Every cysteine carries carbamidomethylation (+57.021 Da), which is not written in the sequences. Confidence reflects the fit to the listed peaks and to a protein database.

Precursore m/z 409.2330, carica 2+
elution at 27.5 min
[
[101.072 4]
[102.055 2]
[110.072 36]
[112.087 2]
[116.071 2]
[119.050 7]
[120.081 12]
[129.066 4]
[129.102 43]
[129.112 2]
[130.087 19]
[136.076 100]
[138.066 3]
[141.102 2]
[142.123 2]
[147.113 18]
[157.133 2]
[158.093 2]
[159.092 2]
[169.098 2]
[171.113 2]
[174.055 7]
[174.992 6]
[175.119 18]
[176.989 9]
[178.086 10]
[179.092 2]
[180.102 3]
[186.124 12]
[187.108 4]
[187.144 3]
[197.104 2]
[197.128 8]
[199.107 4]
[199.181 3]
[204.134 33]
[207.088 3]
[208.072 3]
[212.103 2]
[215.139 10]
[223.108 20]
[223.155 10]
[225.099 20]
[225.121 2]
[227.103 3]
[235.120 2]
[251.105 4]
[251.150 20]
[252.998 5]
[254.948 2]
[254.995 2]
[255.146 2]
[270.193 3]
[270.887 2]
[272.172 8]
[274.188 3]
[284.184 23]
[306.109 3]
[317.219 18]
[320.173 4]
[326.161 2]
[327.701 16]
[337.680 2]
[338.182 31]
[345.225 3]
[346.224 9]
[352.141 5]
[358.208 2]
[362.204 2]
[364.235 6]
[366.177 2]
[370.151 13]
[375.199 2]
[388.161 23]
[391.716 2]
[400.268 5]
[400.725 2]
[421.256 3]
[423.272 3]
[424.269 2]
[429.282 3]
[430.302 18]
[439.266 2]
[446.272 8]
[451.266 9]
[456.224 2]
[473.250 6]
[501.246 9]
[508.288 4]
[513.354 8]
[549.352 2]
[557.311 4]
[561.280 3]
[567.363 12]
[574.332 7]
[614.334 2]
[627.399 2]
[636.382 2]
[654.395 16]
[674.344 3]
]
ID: YSHLIGK [very strong, 99%]
Formula: C38H60N10O10 | Error: +2.5 ppm | Backbone bonds with an ion: 6 of 6 | Source protein: Sperm-associated antigen 7 (SPAG7, O75391) | Taxon: Homo sapiens | Observed mass: 816.451 Da
Peak annotations:
* 110.072 = immonium H
* 129.102 = y1-H2O+
* 130.087 = y1-NH3+
* 136.076 = immonium Y
* 147.113 = y1+
* 171.113 = int. IG
* 186.124 = y2-H2O+
* 187.108 = y2-NH3+
* 197.104 = int. SH-CO
* 204.134 = y2+
* 207.088 = int. SH-H2O
* 223.108 = a2+
* 223.155 = int. HL-CO
* 225.099 = int. SH
* 251.105 = b2+
* 251.150 = int. HL
* 284.184 = y5++
* 317.219 = y3+
* 320.173 = int. SHL-H2O
* 327.701 = y6++
* 338.182 = int. SHL
* 364.235 = int. HLI
* 370.151 = b3-H2O+
* 388.161 = b3+
* 421.256 = int. HLIG
* 430.302 = y4+
* 451.266 = int. SHLI
* 473.250 = a4+
* 501.246 = b4+
* 567.363 = y5+
* 614.334 = b5+
* 636.382 = y6-H2O+
* 654.395 = y6+

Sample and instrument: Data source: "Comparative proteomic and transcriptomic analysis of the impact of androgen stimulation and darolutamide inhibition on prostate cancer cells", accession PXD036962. The sample was obtained from Homo sapiens. Sample conditions: strain: VCaP; material: prostate cancer cell line. Peptides were produced with trypsin as the protease. How were the spectra acquired? On Q Exactive Plus, using HCD.